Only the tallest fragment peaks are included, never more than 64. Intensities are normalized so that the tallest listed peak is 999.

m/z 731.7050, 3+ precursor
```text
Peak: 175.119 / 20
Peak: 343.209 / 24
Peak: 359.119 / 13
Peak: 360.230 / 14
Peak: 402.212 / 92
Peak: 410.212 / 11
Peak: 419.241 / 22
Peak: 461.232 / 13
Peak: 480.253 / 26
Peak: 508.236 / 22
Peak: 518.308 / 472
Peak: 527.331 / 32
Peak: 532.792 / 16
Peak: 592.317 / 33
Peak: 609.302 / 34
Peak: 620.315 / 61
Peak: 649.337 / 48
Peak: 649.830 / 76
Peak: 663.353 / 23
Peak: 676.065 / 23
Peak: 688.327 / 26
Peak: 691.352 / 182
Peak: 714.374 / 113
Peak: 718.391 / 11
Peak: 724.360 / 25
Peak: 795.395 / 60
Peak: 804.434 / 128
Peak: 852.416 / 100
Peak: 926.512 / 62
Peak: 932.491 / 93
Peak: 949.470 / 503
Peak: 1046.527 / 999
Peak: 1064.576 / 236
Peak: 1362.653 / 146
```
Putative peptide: GGGPTHIAIQSQPPGSVEGTFR, secure, 99%
Mods: none
Molecular formula: C95H149N29O31
Theoretical neutral mass: 2192.0974 Da
Error: -1.9 ppm
Share of listed intensity explained: 60%
Bonds covered: 11 of 21
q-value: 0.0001
Fragment ions:
- y1, 175.119
- y4, 480.253
- a7, 592.317
- y5, 609.302
- b7, 620.315
- a8, 663.353
- b8, 691.352
- y7, 795.395
- b9, 804.434
- y8, 852.416
- b10, 932.491
- y9, 949.470
- y10, 1046.527

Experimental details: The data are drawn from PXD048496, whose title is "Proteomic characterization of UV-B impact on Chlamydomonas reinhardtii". Species: Chlamydomonas reinhardtii. Proteolysis was carried out with trypsin. The mass spectrometer was Q Exactive HF.